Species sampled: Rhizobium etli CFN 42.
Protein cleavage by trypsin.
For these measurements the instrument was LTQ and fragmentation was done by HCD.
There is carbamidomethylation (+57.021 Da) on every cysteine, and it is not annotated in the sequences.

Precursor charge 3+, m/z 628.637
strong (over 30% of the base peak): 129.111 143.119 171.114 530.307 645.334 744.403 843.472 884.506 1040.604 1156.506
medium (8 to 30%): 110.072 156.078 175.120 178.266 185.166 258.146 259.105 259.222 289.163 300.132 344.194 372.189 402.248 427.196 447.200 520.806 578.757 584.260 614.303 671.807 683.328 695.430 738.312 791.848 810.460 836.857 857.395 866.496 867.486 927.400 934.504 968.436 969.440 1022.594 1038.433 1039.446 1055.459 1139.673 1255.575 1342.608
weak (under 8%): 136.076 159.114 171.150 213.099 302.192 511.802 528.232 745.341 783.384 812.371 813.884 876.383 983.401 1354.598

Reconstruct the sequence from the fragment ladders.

Precursor m/z 628.637 at 3+ works out to 1882.889 Da neutral mass.

y series (read from the C-terminus; start 19.018, water plus a proton):
y1 156.078: +137.060 = H
y2 213.099: +57.021 = G
y3 300.132: +87.033 = S
y4 447.200: +147.068 = F
y5 584.260: +137.060 = H
y6 683.328: +99.068 = V
y7 812.371: +129.043 = E
y8 927.400: +115.029 = D
y9 1055.459: +128.059 = Q
y10 1156.506: +101.047 = T
y11 1255.575: +99.069 = V
y12 1342.608: +87.033 = S
MH+ minus the last y ion: 541.29 = a gap of unknown composition

b ladder (N-terminus first), start = proton (1.007):
b2 171.114: +170.107 = a gap that may be A + V, or G + L/I (this step gives no order)
b3 258.146: +87.032 = S
b 372.189: +114.043 = perhaps N, or G + G

b 372.189 plus y 1342.608 differs from the neutral mass plus two protons by 170.11 = a gap that may be A + V, or G + L/I (this step gives no order)

So far the sequence reads [170.107 Da]S[114.043 Da][170.11 Da]SVTQDEVHFSGH, with masses in place of the unread parts.

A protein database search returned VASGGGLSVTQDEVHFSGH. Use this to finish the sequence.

The gap of 170.107 is VA, calculated 170.106.
The gap of 114.043 is GG, calculated 114.043.
The gap of 170.11 is GL, calculated 170.106.
Peptide mass: 1882.881 Da (calculated).

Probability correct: 0.99
Annotated peaks:
y(1) 156.08
y(2) 213.10
y(3) 300.13
y(4) 447.20
y(5) 584.26
y(6) 683.33
y(7) 812.37
y(8) 927.40
y(9) 1055.46
y(9)++ 528.23
y(10) 1156.51
y(10)++ 578.76
y(11) 1255.58
y(12) 1342.61
y(12)++ 671.81
y(16)++ 813.88
y(17)++ 857.40
b(2) 171.11
b(3) 258.15
b(5) 372.19
y(9)-NH3 1038.43
a(2) 143.12
a(5) 344.19
internal SGGG 259.11
immonium H 110.07